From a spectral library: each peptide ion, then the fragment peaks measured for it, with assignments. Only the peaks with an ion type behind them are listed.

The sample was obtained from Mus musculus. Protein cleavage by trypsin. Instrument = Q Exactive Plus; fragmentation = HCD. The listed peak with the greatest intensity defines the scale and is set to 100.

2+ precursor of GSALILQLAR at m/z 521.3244
826.549(22) <y7>
713.466(73) <y6>
600.382(96) <y5>
487.298(31) <y4>
359.239(11) <y3>
329.182(23) <b4>
301.187(19) <a4>
246.156(10) <y2>
242.150(9) <internal LQ>
216.098(31) <b3>
198.087(53) <b3-18>
185.128(9) <internal AL>
175.119(34) <y1>
157.133(11) <internal AL-28>
86.097(100) <immonium L/I>
84.045(8) <immonium Q-17>
How sure: confident

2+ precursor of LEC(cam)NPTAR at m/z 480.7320
847.374(17) <y7>
829.363(5) <y7-18>
718.332(74) <y6>
701.304(5) <y6-17>
558.301(29) <y5>
444.258(60) <y4>
427.232(7) <y4-17>
403.165(4) <b3>
275.082(9) <internal C(cam)N>
246.157(5) <y2>
243.134(24) <b2>
222.633(5) <y4^2>
215.140(54) <a2>
175.119(16) <y1>
133.043(19) <immonium C(cam)>
102.056(12) <immonium E>
86.097(100) <immonium L/I>
84.045(8) <immonium E-18>
70.066(13) <immonium P>
How sure: confident